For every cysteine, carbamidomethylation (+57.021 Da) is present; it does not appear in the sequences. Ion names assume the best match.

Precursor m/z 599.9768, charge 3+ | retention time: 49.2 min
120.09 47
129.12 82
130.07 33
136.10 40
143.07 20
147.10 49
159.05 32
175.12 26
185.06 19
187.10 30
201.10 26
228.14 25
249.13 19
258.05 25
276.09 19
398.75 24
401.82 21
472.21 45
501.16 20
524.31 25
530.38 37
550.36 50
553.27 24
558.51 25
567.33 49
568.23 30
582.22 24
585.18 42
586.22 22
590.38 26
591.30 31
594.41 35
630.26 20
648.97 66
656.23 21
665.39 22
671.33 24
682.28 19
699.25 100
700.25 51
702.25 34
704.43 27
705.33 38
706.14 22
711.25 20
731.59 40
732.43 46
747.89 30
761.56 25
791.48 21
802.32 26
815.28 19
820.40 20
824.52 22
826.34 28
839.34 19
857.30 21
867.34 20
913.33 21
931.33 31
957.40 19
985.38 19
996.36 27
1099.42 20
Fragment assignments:
b_6: 699.25
a_1 or y_1-H2O: 129.12
b_11++: 648.97
b_6 isotope: 700.25
y_9++: 550.36
y_1: 147.10
b_10++: 567.33
b_4: 472.21
b_5: 585.18
Imm-Y: 136.10
b_12++: 705.33
y_7: 931.33
b_14++: 826.34
b_9: 996.36
y_6: 802.32
b_2: 228.14
y_13+++: 524.31
y_2-H2O: 258.05
b_7++: 398.75
y_5: 665.39
y_6++: 401.82
y_9: 1099.42
b_8: 867.34
y_2: 276.09
b_6-NH3: 682.28
Possible peptides:
- RADELNPAEHYILEK (prob. 0.99)
Modified residues: none; Mass error: +1.6 ppm; Share of listed intensity explained: 48%; Bonds covered: 12 of 14; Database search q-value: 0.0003; Protein match: Tight junction protein ZO-1-like (A0A913X555); Protein positions: 200-214; Protein's organism: Exaiptasia diaphana; Order taken from the database: R1-A2, D3-E4

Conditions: Sample species: Exaiptasia diaphana. Sample conditions: material: host tissue fraction (symbionts removed). Digestion: trypsin. Fragmentation by HCD; spectra measured on Orbitrap Fusion Lumos. Fragment masses are of low resolution, good to about 0.5 m/z.